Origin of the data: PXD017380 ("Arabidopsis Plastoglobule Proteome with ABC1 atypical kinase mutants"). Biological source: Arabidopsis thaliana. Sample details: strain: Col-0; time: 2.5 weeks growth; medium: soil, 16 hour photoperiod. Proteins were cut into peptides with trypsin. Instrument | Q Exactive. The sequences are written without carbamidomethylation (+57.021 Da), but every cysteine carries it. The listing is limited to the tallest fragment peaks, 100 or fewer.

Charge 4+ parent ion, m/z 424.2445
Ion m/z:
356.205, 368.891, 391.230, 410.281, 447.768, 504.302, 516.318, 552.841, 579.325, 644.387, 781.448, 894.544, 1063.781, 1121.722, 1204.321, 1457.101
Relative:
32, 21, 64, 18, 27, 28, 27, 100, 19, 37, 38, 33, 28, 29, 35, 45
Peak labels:
| m/z | ion |
|---|---|
| 516.32 | y4 |
| 644.39 | y5 +Q |
| 781.45 | y6 +H |
| 391.23 | y6++ |
| 894.54 | y7 +L |
| 447.77 | y7++ |
| 504.30 | y8++ +L |
| 552.84 | y9++ +P |
| 368.89 | y9+++ |
Best match: NLQYAPLLHQVNKR
Probability correct: 0.90
Modified residues: none; Precursor error: +3.8 ppm; Matched intensity: 65%; Bond coverage: 6 of 13; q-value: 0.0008